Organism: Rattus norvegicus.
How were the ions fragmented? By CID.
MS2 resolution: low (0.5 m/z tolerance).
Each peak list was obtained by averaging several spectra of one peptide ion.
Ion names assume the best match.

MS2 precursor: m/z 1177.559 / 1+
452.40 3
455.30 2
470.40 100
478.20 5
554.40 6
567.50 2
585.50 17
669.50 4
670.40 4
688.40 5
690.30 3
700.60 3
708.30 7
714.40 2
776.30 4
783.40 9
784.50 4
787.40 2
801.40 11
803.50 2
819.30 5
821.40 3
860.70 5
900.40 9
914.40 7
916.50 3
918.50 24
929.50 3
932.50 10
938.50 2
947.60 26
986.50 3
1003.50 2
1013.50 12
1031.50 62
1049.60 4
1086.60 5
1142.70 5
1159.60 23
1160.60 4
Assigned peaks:
y4	470.40
y5	585.50
y8	947.60
b8	918.50
b9	1031.50
b6-H2O	690.30
b7-H2O	787.40
b8-H2O	900.40
b9-H2O	1013.50
precursor-H2O	1159.60
Candidate: MVSC[Carbamidomethyl]DDPLLK
Certainty: confident
Competing matches: none found
Theoretical neutral mass: 1176.5519 Da
Backbone bonds with an ion: 5 of 9
Taxon: Rattus norvegicus
Residues whose order the peaks leave open: M1-V2, S3-D5, P7-L8